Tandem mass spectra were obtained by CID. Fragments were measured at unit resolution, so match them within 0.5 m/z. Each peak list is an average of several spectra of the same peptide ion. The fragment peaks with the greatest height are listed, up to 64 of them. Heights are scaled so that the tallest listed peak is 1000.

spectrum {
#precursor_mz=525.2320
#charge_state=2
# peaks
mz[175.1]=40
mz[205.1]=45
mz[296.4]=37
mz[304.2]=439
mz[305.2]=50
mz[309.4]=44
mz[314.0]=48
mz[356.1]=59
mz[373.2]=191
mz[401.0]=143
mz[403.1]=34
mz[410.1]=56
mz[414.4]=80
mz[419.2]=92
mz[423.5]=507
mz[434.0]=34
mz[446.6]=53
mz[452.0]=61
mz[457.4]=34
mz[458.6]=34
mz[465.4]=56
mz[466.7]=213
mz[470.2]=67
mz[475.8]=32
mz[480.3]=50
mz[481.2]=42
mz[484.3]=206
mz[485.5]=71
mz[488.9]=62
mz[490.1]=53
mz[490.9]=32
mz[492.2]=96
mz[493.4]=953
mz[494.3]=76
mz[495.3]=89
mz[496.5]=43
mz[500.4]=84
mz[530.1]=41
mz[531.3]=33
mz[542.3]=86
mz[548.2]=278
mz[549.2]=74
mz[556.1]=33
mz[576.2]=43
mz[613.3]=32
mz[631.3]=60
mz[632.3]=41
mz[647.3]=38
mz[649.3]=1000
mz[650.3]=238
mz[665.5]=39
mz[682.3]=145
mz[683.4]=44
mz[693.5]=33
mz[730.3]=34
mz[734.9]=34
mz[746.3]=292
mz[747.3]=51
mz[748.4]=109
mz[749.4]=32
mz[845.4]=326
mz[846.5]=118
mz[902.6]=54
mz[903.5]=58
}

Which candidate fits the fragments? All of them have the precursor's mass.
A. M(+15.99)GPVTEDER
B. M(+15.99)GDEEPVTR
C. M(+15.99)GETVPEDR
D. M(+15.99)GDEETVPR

A

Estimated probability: 0.99
Ions assigned:
y1	175.1
b2	205.1
y2	304.2
a4	373.2
y3	419.2
y7 2+	423.5
b5-H2O	484.3
y4	548.2
y4 isotope	549.2
b6-H2O	613.3
y5	649.3
y5 isotope	650.3
y6-H2O	730.3
b7	746.3
b7 isotope	747.3
y6	748.4
y6 isotope	749.4
y7	845.4
y7 isotope	846.5